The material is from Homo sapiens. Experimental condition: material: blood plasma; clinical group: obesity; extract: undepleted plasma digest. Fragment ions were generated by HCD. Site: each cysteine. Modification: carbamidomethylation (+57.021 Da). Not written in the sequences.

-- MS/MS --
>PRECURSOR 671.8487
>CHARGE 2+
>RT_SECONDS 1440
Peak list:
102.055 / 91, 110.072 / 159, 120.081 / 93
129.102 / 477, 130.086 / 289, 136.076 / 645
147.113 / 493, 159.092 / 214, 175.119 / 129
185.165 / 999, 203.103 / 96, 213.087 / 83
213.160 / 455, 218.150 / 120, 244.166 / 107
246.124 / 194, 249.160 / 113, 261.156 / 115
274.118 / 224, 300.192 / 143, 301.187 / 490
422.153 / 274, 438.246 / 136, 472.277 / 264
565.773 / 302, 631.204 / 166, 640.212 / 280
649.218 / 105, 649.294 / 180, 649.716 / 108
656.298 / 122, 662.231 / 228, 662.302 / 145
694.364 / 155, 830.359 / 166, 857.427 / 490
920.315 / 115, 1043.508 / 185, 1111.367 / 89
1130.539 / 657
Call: LVSWYQQHPGK
Confidence in the match: high
Monoisotopic mass: 1341.6830 Da; Backbone bonds with an ion: 7 of 10; From protein: Immunoglobulin lambda variable 2-23 (IGLV2-23, P01705); Protein positions: 53-63; Order taken from the database: L1-V2, P9-G10
Marked peaks:
110.072 → H immonium
129.102 → y1-H2O
130.086 → y1-NH3
136.076 → Y immonium
147.113 → y1
159.092 → W immonium
185.165 → a2
213.160 → b2
246.124 → int SW-CO
274.118 → int SW
300.192 → b3
301.187 → y3
438.246 → y4
565.773 → y9 2+
694.364 → y6
857.427 → y7
1043.508 → y8
1130.539 → y9